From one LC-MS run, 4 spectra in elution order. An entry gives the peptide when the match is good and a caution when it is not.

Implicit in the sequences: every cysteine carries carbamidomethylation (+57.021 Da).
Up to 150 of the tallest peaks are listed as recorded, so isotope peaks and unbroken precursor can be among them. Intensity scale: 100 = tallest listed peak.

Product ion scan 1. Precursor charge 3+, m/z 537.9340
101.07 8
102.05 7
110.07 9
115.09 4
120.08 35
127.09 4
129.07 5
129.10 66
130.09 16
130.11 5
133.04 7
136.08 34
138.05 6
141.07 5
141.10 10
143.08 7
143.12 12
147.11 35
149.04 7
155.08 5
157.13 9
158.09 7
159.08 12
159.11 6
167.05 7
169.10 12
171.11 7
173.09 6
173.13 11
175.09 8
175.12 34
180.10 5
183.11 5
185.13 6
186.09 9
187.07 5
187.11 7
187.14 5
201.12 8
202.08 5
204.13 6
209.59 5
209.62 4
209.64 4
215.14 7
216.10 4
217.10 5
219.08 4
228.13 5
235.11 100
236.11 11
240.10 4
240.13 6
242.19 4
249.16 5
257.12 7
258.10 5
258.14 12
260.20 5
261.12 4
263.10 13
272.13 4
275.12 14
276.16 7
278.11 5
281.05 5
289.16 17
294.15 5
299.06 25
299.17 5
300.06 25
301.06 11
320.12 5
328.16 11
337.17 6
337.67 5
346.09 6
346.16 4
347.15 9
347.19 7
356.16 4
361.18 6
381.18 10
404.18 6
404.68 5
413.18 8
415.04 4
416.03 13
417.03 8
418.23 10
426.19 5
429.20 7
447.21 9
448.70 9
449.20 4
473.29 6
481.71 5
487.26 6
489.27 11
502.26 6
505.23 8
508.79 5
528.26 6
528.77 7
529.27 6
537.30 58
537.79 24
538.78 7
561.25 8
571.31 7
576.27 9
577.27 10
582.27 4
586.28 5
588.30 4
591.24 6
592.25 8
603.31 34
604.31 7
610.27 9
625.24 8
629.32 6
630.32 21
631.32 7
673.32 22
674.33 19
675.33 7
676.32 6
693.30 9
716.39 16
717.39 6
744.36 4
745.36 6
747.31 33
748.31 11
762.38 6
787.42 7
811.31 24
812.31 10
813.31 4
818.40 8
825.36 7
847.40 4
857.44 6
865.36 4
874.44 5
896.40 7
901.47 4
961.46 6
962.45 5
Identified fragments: 102.05 (imm. E), 129.10 (y1-H2O), 130.09 (y1-NH3), 130.11 (y1-H2O isotope), 147.11 (y1), 180.10 (b3++), 381.18 (y3), 404.18 (y7-H2O++), 404.68 (y7-H2O++ isotope), 413.18 (y7++), 448.70 (y8++), 449.20 (y8++ isotope), 586.28 (b5-NH3), 603.31 (b5), 604.31 (b5 isotope), 716.39 (b6), 787.42 (b7), 825.36 (y7), 896.40 (y8)
Candidate peptides:
- TKQ[Deamidated]IMLAIDSEM[Oxidation]SK (prob. 0.35)

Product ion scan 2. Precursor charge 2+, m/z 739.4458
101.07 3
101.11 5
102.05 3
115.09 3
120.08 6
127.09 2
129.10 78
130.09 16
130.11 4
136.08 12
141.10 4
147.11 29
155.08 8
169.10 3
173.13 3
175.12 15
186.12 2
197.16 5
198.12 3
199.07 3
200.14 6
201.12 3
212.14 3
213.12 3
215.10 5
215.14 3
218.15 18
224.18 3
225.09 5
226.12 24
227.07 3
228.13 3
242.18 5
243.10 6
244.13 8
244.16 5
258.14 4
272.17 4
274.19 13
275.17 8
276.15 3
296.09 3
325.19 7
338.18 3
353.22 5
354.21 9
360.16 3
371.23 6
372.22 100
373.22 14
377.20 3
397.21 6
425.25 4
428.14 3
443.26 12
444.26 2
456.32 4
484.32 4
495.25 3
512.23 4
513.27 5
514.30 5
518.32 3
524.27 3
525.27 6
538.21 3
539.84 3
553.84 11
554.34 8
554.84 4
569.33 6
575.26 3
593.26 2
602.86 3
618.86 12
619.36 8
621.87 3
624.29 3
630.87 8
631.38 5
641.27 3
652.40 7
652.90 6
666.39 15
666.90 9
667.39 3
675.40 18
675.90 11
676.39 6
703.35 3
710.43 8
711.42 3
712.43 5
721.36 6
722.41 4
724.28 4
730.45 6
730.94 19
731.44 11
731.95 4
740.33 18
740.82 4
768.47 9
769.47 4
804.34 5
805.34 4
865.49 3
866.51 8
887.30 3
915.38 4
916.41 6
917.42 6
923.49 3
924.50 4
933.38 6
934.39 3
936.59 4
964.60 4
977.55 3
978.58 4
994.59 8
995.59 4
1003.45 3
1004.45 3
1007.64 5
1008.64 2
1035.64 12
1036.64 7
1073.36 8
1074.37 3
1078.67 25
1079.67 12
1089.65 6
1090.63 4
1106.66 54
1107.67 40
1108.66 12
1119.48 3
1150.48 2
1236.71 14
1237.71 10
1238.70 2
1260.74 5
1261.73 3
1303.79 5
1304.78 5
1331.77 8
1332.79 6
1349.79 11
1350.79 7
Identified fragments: 101.11 (a1), 175.12 (y1), 224.18 (b2-H2O), 242.18 (b2), 353.22 (b3-H2O), 354.21 (y6-NH3++), 371.23 (b3), 456.32 (a4), 484.32 (b4), 514.30 (y4), 618.86 (y10++), 619.36 (y10++ isotope), 652.40 (b11++), 652.90 (b11++ isotope), 675.40 (y11++), 675.90 (y11++ isotope), 730.45 (prec-H2O++), 730.94 (prec-NH3++), 731.44 (prec-NH3++ isotope), 731.95 (prec-NH3++ 2nd isotope), 964.60 (b8), 977.55 (y8-NH3), 994.59 (y8), 995.59 (y8 isotope), 1090.63 (y9-NH3), 1236.71 (y10), 1237.71 (y10 isotope), 1303.79 (b11), 1349.79 (y11), 1350.79 (y11 isotope)
Candidate peptides:
- KIQ[Deamidated]IRNIPPQ[Deamidated]LR (prob. 0.98)
Molecular formula: C66H116N20O18
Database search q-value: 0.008
Organism: Homo sapiens

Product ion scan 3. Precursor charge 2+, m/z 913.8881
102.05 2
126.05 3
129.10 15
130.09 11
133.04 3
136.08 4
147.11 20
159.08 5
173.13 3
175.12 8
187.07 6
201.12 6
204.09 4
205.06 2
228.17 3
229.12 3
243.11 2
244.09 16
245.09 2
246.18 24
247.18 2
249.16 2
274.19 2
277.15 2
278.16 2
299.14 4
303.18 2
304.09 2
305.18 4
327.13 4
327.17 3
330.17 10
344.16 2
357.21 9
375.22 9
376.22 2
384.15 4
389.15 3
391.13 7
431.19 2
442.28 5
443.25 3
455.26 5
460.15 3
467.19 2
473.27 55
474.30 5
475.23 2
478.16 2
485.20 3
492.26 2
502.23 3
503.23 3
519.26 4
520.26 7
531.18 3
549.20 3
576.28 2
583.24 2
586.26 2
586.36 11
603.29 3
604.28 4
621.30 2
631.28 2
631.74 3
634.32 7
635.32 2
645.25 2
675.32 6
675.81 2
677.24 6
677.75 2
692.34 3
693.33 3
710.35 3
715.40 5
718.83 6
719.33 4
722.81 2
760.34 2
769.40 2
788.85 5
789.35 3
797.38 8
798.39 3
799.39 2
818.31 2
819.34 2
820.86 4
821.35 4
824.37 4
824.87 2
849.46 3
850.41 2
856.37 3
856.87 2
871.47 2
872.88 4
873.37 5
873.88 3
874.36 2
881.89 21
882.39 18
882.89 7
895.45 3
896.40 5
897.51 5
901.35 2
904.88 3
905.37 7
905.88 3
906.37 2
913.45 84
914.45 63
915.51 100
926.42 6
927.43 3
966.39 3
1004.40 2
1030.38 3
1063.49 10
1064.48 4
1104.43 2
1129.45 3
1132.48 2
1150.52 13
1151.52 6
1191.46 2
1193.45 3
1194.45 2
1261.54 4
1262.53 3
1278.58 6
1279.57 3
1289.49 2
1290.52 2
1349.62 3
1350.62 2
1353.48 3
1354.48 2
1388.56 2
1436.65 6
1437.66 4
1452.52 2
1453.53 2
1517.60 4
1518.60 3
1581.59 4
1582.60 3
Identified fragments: 102.05 (imm. E), 133.04 (imm. C(cam)), 136.08 (imm. Y), 249.16 (a2), 277.15 (b2), 376.22 (b3), 391.13 (y3), 455.26 (b4-H2O), 460.15 (y4-H2O), 473.27 (b4), 478.16 (y4), 531.18 (y5-H2O), 549.20 (y5), 904.88 (prec-H2O++), 905.37 (prec-NH3++), 1261.54 (b11-NH3), 1278.58 (b11), 1349.62 (b12), 1350.62 (b12 isotope), 1436.65 (b13), 1437.66 (b13 isotope)
Candidate peptides:
- LYVPYEQGAPCASCPD (prob. 0.50)

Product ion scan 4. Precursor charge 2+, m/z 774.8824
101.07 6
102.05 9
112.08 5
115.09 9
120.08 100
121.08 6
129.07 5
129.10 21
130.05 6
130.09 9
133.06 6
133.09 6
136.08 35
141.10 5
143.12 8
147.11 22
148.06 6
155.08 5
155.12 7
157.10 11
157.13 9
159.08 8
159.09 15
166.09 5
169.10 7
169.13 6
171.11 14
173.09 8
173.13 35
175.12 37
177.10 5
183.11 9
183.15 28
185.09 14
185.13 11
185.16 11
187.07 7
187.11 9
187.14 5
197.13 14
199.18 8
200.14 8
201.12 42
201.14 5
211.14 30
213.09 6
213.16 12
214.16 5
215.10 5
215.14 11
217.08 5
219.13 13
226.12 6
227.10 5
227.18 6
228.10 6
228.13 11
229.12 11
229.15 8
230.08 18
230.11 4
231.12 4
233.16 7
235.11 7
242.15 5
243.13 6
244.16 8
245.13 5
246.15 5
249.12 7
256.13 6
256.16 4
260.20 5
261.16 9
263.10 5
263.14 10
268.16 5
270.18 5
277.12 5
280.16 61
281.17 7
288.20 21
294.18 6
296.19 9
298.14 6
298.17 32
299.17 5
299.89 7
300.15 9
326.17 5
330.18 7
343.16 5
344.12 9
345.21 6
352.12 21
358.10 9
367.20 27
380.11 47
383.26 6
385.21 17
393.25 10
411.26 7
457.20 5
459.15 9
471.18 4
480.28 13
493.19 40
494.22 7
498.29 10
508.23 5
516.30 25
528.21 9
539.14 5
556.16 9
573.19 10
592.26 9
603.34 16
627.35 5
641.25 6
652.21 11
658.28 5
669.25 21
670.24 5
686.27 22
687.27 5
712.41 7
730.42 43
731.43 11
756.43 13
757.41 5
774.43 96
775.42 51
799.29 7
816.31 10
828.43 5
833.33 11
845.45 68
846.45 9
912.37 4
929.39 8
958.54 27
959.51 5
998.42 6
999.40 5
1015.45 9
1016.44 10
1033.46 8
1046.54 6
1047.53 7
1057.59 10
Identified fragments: 120.08 (imm. F), 121.08 (imm. F isotope), 201.12 (y2-H2O), 219.13 (y2), 230.08 (b2), 280.16 (int(LSP-H2O)), 281.17 (int(LSP-H2O) isotope), 298.17 (int(LSP)), 343.16 (int(DNI)), 344.12 (b3), 385.21 (int(SPLS)), 411.26 (int(LSPL)), 457.20 (int(NDNI)), 459.15 (b4), 498.29 (y5-H2O), 516.30 (y5), 556.16 (b5-NH3), 573.19 (b5), 603.34 (y6), 658.28 (a6), 669.25 (b6-NH3), 686.27 (b6), 687.27 (b6 isotope), 816.31 (b7-NH3), 833.33 (b7), 929.39 (b8-NH3), 958.54 (y9-H2O), 1015.45 (b9-H2O), 1016.44 (b9-NH3), 1033.46 (b9)
Candidate peptides:
- NDNDNIFLSPLSIS (prob. 0.99)
Molecular formula: C67H105N17O25
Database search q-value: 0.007
Organism: Homo sapiens

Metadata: Origin (species): Homo sapiens. The sample: material: dental calculus; extract: EDTA demineralization, FASP tryptic digest. Digested with trypsin. For these measurements the instrument was Q Exactive HF.